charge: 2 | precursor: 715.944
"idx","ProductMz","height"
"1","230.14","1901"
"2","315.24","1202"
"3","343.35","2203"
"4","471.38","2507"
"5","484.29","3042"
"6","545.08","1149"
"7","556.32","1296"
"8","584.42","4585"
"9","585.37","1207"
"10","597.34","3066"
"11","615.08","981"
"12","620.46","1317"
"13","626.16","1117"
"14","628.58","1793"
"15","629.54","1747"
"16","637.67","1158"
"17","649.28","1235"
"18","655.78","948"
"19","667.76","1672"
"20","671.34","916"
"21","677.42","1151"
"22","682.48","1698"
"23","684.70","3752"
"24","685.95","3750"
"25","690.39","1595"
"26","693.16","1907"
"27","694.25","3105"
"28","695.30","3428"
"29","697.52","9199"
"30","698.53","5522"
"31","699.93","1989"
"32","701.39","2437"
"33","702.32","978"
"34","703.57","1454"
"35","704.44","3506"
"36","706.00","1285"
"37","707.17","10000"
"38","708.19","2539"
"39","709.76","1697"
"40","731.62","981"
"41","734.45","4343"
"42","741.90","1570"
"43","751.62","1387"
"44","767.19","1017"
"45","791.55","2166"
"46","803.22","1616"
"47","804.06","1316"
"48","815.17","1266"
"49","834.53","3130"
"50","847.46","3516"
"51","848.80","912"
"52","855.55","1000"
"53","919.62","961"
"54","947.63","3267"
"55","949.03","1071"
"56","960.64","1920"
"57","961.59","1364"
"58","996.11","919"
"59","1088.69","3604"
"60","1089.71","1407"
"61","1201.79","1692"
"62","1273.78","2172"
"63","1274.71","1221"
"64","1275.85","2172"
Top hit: [TMT6plex]-LQILHIHTAR, 99%
Elemental formula: C62[13C]4H112N19[15N]O15
From protein: Vesicle-fusing ATPase (NSF, P46459)
Location: 404-413
Measured neutral mass: 1429.873 Da
Stretches of unproven order: H7-R10
Ions assigned: 315.24 [a1+], 343.35 [b1+], 471.38 [b2+], 484.29 [y4+], 545.08 [y9++], 584.42 [b3+], 585.37 [b3+ iso1], 597.34 [y5+], 697.52 [b4+], 707.17 [p-H2O++], 734.45 [y6+], 834.53 [b5+], 847.46 [y7+], 919.62 [a6+], 947.63 [b6+], 960.64 [y8+], 961.59 [y8+ iso1], 1088.69 [y9+], 1089.71 [y9+ iso1]

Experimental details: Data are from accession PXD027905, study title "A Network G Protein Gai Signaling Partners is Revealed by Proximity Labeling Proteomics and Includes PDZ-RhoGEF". In terms of species, the sample is from Homo sapiens. Digested with trypsin. Recorded with CID fragmentation (instrument: Orbitrap Fusion). The fragment scans are low resolution (about ±0.5 m/z).